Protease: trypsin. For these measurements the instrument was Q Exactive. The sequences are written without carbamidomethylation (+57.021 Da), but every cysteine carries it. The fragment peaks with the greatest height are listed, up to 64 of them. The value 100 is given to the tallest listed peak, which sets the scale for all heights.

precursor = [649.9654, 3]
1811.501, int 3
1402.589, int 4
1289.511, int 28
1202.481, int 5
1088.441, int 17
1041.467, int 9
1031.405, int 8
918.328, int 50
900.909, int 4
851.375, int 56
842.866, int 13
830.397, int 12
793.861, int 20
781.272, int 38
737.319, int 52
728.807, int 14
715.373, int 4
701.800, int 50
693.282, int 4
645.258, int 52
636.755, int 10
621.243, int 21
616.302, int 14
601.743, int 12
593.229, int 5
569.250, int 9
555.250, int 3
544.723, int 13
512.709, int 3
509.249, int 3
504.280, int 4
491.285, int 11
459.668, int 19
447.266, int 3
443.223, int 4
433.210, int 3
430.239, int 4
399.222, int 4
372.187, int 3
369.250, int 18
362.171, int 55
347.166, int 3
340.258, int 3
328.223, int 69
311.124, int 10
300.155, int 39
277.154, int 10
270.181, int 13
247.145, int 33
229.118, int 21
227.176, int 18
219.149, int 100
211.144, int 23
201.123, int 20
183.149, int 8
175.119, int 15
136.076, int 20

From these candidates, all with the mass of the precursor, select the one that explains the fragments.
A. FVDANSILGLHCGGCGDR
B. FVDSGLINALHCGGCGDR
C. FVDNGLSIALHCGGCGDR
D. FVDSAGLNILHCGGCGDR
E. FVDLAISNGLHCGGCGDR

Candidate E: FVDLAISNGLHCGGCGDR.

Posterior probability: 99%
Peak identities:
- y1, 175.119
- y3, 347.166
- y6, 621.243
- y6 2+, 311.124
- y7, 781.272
- y8, 918.328
- y8 2+, 459.668
- y9, 1031.405
- y10, 1088.441
- y10 2+, 544.723
- y11, 1202.481
- y11 2+, 601.743
- y12, 1289.511
- y12 2+, 645.258
- y13, 1402.589
- y13 2+, 701.800
- y14 2+, 737.319
- y15 2+, 793.861
- y16 2+, 851.375
- y17 2+, 900.909
- b2, 247.145
- b3, 362.171
- y11-NH3 2+, 593.229
- y13-NH3 2+, 693.282
- y14-NH3 2+, 728.807
- y16-NH3 2+, 842.866
- a2, 219.149
- IS internal, 201.123
- DL internal, 229.118
- DLA internal, 300.155
- ISNG internal, 372.187
- VDLA internal, 399.222